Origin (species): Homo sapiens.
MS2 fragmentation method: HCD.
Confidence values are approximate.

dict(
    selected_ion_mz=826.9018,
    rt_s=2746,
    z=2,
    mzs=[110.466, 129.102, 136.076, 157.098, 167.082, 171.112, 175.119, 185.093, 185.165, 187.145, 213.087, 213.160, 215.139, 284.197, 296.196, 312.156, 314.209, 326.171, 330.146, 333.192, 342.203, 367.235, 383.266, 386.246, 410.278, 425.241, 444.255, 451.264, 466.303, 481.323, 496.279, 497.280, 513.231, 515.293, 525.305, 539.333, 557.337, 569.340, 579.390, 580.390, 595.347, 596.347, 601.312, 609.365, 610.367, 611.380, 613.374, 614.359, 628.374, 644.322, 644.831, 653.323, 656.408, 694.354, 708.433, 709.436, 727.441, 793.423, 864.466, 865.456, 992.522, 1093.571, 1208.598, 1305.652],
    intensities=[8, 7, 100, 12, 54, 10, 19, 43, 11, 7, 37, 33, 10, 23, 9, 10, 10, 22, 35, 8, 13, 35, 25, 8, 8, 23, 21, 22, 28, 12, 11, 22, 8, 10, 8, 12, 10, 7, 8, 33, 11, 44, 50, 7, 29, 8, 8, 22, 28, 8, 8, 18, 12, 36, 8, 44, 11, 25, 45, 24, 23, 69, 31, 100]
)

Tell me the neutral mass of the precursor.
Using (m/z − 1.00728) × 2, the mass is 1651.789 Da.

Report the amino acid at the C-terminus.
Arginine, written R.

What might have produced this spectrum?
#1 PSYPDTQAVNEYLR (confident)

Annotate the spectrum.
136.076,immonium Y
157.098,a2
167.082,b2-H2O
171.112,int. AV
175.119,y1
185.093,b2
213.087,int. PD
330.146,b3-H2O
451.264,y3
513.231,int. PDTQA
644.322,y11-H2O++
653.323,y11++
694.354,y5
793.423,y6
864.466,y7
992.522,y8
1093.571,y9
1208.598,y10
1305.652,y11

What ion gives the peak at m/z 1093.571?
The m/z 1093.571 peak is y9, meaning the last 9 residues (TQAVNEYLR), charge 1+.

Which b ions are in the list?
b2.